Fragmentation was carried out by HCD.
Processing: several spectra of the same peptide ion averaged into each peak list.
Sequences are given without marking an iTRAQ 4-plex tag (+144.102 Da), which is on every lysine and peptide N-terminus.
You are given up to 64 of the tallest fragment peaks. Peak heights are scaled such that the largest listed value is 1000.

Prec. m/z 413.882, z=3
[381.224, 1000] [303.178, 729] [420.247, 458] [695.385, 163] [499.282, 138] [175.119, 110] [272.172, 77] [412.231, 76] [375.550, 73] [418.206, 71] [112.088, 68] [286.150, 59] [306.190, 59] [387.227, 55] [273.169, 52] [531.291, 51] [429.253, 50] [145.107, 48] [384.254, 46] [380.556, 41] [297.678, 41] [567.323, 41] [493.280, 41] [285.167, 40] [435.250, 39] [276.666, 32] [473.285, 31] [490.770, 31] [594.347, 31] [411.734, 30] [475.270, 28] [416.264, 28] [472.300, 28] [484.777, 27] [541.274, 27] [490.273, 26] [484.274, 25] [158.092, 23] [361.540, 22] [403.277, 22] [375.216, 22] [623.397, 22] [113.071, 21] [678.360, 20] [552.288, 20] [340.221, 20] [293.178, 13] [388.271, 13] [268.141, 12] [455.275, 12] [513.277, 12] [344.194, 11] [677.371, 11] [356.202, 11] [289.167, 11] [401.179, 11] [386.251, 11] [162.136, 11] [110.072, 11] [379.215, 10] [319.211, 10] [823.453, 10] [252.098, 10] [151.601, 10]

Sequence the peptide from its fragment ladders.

The uncharged mass of the precursor at m/z 413.882 (3+) is 1238.624 Da.

The y series is read from the C-terminus and starts from water plus a proton (19.018):
y1 175.119: +156.101 = R
y2 303.178: +128.059 = Q
y3 418.206: +115.028 = D
y4 531.291: +113.085 = L/I
From the last y ion to the whole peptide (MH+): 708.34 = a stretch of undetermined residues

b ions in order from the N-terminus, measured from a proton (1.007):
b1 273.169: +272.162 = Q with the terminal +144.10
b2 386.251: +113.082 = L/I

Given the precursor mass, the b ion at 386.251 and the y ion at 531.291 break bonds that are 323.10 apart: a stretch of undetermined residues

Sequence with mass gaps: QL<323.10>LDQR. Mass does not tell L from I, so L stands for either.

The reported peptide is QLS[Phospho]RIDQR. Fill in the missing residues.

323.10 = S[Phospho]R (calculated 323.099)
Peptide mass: 1238.625 Da (calculated).

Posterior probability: 99%
Interpreted peaks:
ion	m/z
immonium R-NH3	112.088
tag ion	145.107
y1-NH3	158.092
y1	175.119
b1	273.169
y2-H2O	285.167
y2-NH3	286.150
y2	303.178
b4-H3PO4^2	306.190
y5^2	344.194
precursor-H3PO4^3	381.224
b2	386.251
y3-NH3	401.179
y3	418.206
b6-H3PO4^2	420.247
y7-H3PO4^2	435.250
b3-H3PO4	455.275
b7-H3PO4^2	484.274
b7-H3PO4^2 13C	484.777
y4-H2O	513.277
y4	531.291